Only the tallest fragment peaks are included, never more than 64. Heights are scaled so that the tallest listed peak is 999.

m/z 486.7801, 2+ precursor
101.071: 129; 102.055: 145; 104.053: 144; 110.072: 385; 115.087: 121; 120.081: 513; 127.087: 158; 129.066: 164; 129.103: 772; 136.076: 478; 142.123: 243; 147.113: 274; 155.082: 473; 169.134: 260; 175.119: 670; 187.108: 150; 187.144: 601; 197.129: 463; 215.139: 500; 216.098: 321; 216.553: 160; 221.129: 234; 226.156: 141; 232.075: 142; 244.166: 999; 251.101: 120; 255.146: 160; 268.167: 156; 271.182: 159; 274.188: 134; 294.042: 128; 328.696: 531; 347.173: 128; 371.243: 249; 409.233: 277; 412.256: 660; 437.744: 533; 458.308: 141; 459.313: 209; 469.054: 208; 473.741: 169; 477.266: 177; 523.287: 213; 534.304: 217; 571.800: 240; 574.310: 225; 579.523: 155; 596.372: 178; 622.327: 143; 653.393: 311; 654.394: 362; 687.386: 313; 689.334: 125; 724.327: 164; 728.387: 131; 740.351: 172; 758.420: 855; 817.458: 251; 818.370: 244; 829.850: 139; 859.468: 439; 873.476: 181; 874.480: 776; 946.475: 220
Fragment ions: 147.113 -> y1 | 244.166 -> y2 | 412.256 -> y4 | 687.386 -> y6 | 758.420 -> y7 | 859.468 -> y8 | 215.139 -> b2 | 129.103 -> y1-H2O | 226.156 -> y2-H2O | 523.287 -> y5-NH3 | 197.129 -> b2-H2O | 268.167 -> b3-H2O | 187.144 -> a2 | 347.173 -> int(AFQ) | 101.071 -> imm Q | 120.081 -> imm F
Likeliest peptide: LTAFQPAPK
Chance of being right: 99%
Modified residues: none; Chemical formula: C46H73N11O12; Theoretical neutral mass: 971.5440 Da; Precursor error: +1.7 ppm; Intensity explained: 38%; Protein: Pyrroline-5-carboxylate reductase 1, mitochondrial (Pycr1, Q922W5); Residues: 108-116; Observed mass: 971.546 Da; Order taken from the database: F4-Q5, P6-A7

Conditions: The biological source of the sample is Mus musculus. Sample conditions: genotype: wild type; health: healthy. Proteolysis was carried out with trypsin. Spectra were acquired by HCD fragmentation; the instrument was Q Exactive HF-X.